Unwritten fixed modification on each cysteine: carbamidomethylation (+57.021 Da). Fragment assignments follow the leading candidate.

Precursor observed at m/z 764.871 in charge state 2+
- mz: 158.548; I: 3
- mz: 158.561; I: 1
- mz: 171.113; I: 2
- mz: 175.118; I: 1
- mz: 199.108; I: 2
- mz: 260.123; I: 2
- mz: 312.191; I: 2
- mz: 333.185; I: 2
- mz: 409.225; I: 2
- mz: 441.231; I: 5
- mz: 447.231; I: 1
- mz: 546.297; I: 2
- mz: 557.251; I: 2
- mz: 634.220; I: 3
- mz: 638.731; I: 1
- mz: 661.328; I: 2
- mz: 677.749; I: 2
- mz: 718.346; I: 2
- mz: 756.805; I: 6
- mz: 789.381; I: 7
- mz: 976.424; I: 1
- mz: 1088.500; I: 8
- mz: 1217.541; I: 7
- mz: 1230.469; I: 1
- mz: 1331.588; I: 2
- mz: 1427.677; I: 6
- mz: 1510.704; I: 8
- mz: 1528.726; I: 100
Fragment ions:
175.118  y1 +R
333.185  y3 +SA
546.297  y6 +AAA
661.328  y7 +D
718.346  y8 +G
789.381  y9 +A
1088.500  y12 +GNQ
1217.541  y13 +E
1427.677  y15 +PI
199.108  b2 +TP
312.191  b3 +I
441.231  b4 +E
171.113  a2
1528.726  parent
Sequences that fit:
  TPIEGNQAGDAAASAR | 0.99
Formula: C61H101N21O25 | Calculated monoisotopic mass: 1527.7277 Da | Explained intensity: 81% | From protein: Protein SON (SON, P18583) | Residues: 39-54 | Neutral mass: 1527.727 Da | Cleavage: one end was not made by the enzyme | Residues the ladder does not order: G5-Q7, S14-A15

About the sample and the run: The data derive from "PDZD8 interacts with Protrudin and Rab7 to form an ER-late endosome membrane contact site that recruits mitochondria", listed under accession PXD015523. The origin of the sample is Homo sapiens. Recorded for this sample: strain: HCT116; material: cells; treatment: DSP crosslinking; extract: immunoprecipitation, on-bead tryptic digest. Protein cleavage by trypsin. Run on Q Exactive Plus. Fragment peaks have been charge-reduced to 1+ wherever their charge could be determined.